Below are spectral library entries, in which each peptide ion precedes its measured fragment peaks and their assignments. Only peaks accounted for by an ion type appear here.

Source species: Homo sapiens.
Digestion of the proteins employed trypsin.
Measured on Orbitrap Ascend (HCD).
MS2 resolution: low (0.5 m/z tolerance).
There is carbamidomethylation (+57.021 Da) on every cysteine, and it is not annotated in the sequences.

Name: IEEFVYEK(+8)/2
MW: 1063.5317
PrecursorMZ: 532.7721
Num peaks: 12
120.06 21 immonium F
136.12 30 immonium Y
155.08 20 y1
215.14 61 a2
243.04 34 b2
266.14 14 y2-H2O
284.15 20 y2
447.20 60 y3
546.34 21 y4
693.36 31 y5
822.44 90 y6
951.48 100 y7
How sure: 99%

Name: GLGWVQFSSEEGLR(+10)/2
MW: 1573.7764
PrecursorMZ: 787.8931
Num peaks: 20
143.10 14 a2
159.12 33 immonium W
171.00 8 b2
185.04 12 y1
228.08 14 b3
298.20 7 y2
355.27 12 y3
386.24 35 a4
414.20 19 b4
484.30 18 y4
513.37 15 b5
613.42 12 y5
623.51 7 b6-H2O
700.43 20 y6
779.19 8 precursor-H2O++
934.46 67 y8
1044.55 18 y9-H2O
1062.49 100 y9
1161.58 75 y10
1404.67 10 y12
How sure: 99%